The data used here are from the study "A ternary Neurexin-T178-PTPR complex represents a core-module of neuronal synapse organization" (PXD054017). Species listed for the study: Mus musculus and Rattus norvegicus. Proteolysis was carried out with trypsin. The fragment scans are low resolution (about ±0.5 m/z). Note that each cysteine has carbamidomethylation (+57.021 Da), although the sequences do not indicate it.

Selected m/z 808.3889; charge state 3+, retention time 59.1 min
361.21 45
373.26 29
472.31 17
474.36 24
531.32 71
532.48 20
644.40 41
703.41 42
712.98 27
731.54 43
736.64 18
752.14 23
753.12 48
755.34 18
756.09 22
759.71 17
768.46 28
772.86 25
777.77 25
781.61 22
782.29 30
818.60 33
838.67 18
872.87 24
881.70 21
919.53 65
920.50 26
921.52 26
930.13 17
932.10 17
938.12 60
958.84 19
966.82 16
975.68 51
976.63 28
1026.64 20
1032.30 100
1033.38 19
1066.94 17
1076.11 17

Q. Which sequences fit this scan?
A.
1) CLVVCDSSPSGDGAVTSSLGISVR (confidence 0.99)

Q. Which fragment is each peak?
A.
1032.30: b21(2+)
531.32: y5
919.53: y9
938.12: b19-18(2+)
975.68: b20(2+)
753.12: b15(2+)
361.21: y3
731.54: y7
703.41: y15(2+) or b14(2+)
644.40: y6
818.60: y8
373.26: b3
920.50: y9 13C
474.36: y4
752.14: y16(2+)
881.70: b18-18(2+)
532.48: y5 13C
472.31: b4